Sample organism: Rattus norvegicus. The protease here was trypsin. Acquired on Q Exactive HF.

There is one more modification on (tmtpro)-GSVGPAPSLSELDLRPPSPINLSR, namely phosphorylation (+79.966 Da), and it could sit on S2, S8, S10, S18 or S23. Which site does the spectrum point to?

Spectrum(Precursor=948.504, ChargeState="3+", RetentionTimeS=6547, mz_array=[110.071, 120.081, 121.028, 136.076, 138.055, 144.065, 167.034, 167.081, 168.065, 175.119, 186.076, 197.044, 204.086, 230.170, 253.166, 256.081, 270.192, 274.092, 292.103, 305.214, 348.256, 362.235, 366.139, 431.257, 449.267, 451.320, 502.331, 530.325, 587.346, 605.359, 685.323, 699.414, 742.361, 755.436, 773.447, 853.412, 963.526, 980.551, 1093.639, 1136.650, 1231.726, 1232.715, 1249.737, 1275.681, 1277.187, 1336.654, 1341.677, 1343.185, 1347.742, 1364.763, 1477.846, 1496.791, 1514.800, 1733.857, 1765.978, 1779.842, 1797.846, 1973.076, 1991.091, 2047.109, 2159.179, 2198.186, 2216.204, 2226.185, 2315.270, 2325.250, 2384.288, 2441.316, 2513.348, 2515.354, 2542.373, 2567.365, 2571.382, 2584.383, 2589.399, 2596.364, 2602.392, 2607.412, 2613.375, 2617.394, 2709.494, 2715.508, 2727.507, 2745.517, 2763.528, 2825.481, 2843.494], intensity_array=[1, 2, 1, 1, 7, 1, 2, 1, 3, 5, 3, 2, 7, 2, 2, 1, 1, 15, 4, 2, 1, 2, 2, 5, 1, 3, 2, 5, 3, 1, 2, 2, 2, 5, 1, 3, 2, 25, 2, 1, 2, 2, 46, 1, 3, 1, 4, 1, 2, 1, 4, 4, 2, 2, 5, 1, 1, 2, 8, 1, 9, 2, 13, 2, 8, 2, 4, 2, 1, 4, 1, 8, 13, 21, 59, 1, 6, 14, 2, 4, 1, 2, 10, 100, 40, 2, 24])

The location is S2: (tmtpro)-GS(ph)VGPAPSLSELDLRPPSPINLSR. Supporting ion data: y18 at 1991.091, y20 at 2159.179 and y21 at 2216.204. Fit: S2, not S8. Take y18 at 1991.091, y20 at 2159.179 and y21 at 2216.204: this evidence fits S2 and not S10. S2 fits y11 at 1249.737, y20 at 2159.179 and y21 at 2216.204; the alternative, S18, fails to.

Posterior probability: 98%
Peaks accounted for:
| m/z | ion |
|---|---|
| 175.119 | y1 |
| 699.414 | y6 |
| 980.551 | y9 |
| 1136.650 | y10 |
| 1249.737 | y11 |
| 1364.763 | y12 |
| 1477.846 | y13 |
| 1991.091 | y18 |
| 2159.179 | y20 |
| 2216.204 | y21 |
| 2315.270 | y22 |
| 362.235 | b1 |
| 685.323 | b4 |
| 853.412 | b6 |
| 963.526 | y9-NH3 |
| 1231.726 | y11-H2O |
| 1232.715 | y11-NH3 |
| 1347.742 | y12-NH3 |
| 1973.076 | y18-H2O |
| 2198.186 | y21-H2O |
| 2384.288 | y23-H3PO4 |
| 431.257 | b2-H3PO4 |
| 530.325 | b3-H3PO4 |
| 587.346 | b4-H3PO4 |
| 755.436 | b6-H3PO4 |
| 1496.791 | b13-H3PO4 |
| 1765.978 | b15-H3PO4 |
| 2047.109 | b18-H3PO4 |
| 2843.494 | precursor |
| 305.214 | whole tag |